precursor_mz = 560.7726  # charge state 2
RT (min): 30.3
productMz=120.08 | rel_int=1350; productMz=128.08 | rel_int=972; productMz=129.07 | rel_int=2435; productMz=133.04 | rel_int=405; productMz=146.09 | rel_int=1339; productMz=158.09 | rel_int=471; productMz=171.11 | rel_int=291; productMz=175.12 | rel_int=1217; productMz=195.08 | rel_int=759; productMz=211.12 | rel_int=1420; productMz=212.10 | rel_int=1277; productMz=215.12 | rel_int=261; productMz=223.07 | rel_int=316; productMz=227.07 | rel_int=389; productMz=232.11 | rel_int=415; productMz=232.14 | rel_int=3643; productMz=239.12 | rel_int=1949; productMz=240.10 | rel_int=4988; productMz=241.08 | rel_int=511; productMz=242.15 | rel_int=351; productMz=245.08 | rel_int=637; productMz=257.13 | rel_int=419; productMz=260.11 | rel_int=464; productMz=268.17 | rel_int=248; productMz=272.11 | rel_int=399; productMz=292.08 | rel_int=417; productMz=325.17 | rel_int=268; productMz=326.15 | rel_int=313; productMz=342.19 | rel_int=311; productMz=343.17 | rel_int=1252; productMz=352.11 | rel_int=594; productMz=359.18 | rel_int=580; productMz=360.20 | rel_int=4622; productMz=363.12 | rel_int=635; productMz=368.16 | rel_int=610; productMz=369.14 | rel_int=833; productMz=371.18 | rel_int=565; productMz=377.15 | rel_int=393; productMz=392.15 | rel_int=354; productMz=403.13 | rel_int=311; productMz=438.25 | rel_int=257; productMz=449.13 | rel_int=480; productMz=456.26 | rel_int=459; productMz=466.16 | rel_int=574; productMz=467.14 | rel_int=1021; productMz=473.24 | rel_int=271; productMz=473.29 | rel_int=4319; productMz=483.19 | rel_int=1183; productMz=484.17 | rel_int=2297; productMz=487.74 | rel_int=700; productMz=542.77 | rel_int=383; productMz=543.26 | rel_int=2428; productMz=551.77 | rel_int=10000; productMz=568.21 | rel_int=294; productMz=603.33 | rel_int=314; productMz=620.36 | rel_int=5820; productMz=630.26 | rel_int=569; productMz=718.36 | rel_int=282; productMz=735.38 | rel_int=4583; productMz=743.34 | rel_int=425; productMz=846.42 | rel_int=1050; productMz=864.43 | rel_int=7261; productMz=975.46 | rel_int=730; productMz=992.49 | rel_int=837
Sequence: QQEDFLQGR - 0.99
PTMs: none; Elemental formula: C47H73N15O17; Calculated mass: 1119.5309 Da; Error: -0.2 ppm; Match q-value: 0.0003; Protein match: Protein purity of essence (LOC113494523, A0A7E5VK81); Residues: 4430-4438; Organism: Trichoplusia ni; Measured neutral mass: 1119.531 Da; Specificity: one end was not made by the enzyme
What each peak is: precursor-18^2+ at 551.77, y7 at 864.43, y5 at 620.36, b2-17 at 240.10, y3 at 360.20, y6 at 735.38, y4 at 473.29, y2 at 232.14, b4-17 at 484.17, b2-18 at 239.12, immonium F at 120.08, y3-17 at 343.17, y1 at 175.12, b4-18 at 483.19, y7-18 at 846.42, y8 at 992.49, b3-17 at 369.14, y8-17 at 975.46, y8-18^2+ at 487.74, internal-ED at 245.08, b3-18 at 368.16, b5-18 at 630.26, y1-17 at 158.09, y4-17 at 456.26, b6-18 at 743.34, b2 at 257.13, internal-ED-18 at 227.07, internal-EDF at 392.15, internal-LQ at 242.15, y5-17 at 603.33, y3-18 at 342.19, y6-17 at 718.36, y2-17 at 215.12

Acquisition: The sample under study is from Trichoplusia ni. The sample: strain: High Five cells; material: purified recombinant human UBR4/KCMF1/CALM1 complex with copurified insect proteins; extract: HisTrap affinity and size-exclusion purification. Cleaved with trypsin. Instrument = Orbitrap Exploris 480; fragmentation = HCD.